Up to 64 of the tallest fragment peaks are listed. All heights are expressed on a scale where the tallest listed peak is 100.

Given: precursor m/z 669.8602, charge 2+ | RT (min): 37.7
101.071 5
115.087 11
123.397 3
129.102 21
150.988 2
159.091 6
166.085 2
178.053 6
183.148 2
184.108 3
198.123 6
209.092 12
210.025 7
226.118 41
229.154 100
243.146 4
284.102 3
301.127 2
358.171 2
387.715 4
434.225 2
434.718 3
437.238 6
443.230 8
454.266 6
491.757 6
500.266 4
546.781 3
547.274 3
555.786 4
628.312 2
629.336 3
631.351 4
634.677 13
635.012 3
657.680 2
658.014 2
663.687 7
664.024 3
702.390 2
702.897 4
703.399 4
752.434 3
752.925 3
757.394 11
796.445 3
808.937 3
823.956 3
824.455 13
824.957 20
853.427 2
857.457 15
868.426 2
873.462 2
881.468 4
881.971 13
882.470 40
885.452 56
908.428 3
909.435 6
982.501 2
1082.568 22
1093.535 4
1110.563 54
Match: SGIGR[Methyl]SGQQPQPL (35%)
Measured neutral mass: 1337.706 Da
Identified fragments:
101.071	imm. Q
198.123	int(QP-CO)
226.118	int(QP)
229.154	y(2)
434.225	b(9)-H2O++
434.718	b(9)-NH3++
437.238	y(4)-NH3
443.230	b(9)++
454.266	y(4)
491.757	b(10)++
546.781	b(11)-H2O++
547.274	b(11)-NH3++
555.786	b(11)++
629.336	b(7)
757.394	b(8)
857.457	a(9)
868.426	b(9)-NH3
885.452	b(9)
982.501	b(10)
1082.568	a(11)
1093.535	b(11)-NH3
1110.563	b(11)

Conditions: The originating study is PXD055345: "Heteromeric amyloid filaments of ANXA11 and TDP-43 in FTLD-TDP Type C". The sample material stems from Homo sapiens. Sample details: material: prefrontal cortex, sarkosyl-insoluble filament extract; clinical group: FTLD-TDP type C; extract: sarkosyl-insoluble, chymotrypsin digest; fraction: 2. The digest was prepared with chymotrypsin. Tandem mass spectra were obtained on Q Exactive Plus by means of HCD fragmentation.